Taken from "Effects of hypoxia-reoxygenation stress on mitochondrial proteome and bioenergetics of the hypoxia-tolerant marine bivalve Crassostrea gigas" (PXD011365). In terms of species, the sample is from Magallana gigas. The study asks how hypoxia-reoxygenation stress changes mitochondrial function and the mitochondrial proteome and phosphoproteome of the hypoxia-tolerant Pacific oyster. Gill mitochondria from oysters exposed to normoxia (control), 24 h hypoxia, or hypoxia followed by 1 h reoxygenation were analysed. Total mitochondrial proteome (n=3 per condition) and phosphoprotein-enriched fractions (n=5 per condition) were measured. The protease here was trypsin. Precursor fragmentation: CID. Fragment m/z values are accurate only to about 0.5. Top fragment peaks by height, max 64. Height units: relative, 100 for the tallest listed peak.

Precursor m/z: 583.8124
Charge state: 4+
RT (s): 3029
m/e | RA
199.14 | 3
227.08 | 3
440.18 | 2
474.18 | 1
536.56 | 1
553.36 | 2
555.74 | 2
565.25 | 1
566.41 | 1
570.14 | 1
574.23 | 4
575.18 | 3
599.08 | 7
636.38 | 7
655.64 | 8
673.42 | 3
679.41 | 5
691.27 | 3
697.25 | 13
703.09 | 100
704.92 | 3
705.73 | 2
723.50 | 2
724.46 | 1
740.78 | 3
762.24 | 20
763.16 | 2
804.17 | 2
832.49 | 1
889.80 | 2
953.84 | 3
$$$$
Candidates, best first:
1. IIAEGANGPTTMGADKIFLERK | 90%
Mods: none; Molecular formula: C102H170N28O32S; Calculated monoisotopic mass: 2331.2257 Da; Precursor mass error: -2.2 ppm; Backbone bonds with an ion: 4 of 21; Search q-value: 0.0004
Ion assignments: y20+++ 703.09, b2 227.08, y12++ 704.92, y18++ 953.84, a2 199.14, b15-H2O++ 691.27, y16++ 889.80